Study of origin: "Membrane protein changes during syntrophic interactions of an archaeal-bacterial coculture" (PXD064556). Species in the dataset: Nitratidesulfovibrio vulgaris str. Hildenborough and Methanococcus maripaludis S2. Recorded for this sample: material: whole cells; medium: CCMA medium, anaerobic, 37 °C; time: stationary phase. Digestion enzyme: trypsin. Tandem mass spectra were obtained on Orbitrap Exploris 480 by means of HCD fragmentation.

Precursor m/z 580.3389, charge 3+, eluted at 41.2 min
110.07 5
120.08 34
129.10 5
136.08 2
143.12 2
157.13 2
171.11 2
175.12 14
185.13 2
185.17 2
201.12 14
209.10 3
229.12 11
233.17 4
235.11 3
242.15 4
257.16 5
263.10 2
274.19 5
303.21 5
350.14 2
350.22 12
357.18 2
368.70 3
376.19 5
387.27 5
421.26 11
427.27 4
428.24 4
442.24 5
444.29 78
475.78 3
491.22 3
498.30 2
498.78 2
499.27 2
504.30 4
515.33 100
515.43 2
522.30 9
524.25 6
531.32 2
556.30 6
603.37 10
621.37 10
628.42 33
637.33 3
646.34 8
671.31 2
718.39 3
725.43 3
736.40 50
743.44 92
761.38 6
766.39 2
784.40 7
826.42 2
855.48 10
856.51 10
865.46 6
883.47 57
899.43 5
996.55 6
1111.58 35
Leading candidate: VLHATVDFIDIAGLVR
Chance of being right: 99%
Mods: none
Monoisotopic mass: 1737.9778 Da
Matched intensity: 89%
Bonds covered: 13 of 15
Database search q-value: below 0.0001
Source protein: Ribosome-binding ATPase YchF (ychF, Q72C55)
Neutral mass: 1737.995 Da
Residues whose order the peaks leave open: V1-H3
Ion assignments:
110.07 5 imm H
120.08 34 imm F
129.10 5 ?
136.08 2 ?
143.12 2 int. GL-CO
157.13 2 int. IA-CO
171.11 2 int. GL
175.12 14 y1
185.13 2 int. IA
185.17 2 a2
201.12 14 int. TV
209.10 3 int. HA
229.12 11 int. ID
233.17 4 ?
235.11 3 int. DF-CO
242.15 4 int. IAG
257.16 5 y2-NH3
263.10 2 int. DF
274.19 5 y2
303.21 5 ?
350.14 2 ?
350.22 12 b3
357.18 2 int. DIAG
368.70 3 b7++
376.19 5 int. DFI
387.27 5 y3
421.26 11 b4
427.27 4 y4-NH3
428.24 4 ?
442.24 5 b8++
444.29 78 y4
475.78 3 ?
491.22 3 int. DFID
498.30 2 y5-NH3
498.78 2 b9++
499.27 2 ?
504.30 4 b5-H2O
515.33 100 y5
515.43 2 ?
522.30 9 b5
524.25 6 ?
531.32 2 ?
556.30 6 b10++
603.37 10 b6-H2O
621.37 10 b6
628.42 33 y6
637.33 3 ?
646.34 8 ?
671.31 2 ?
718.39 3 b7-H2O
725.43 3 y7-H2O
736.40 50 b7
743.44 92 y7
761.38 6 ?
766.39 2 ?
784.40 7 ?
826.42 2 ?
855.48 10 a8
856.51 10 ?
865.46 6 b8-H2O
883.47 57 b8
899.43 5 ?
996.55 6 b9
1111.58 35 b10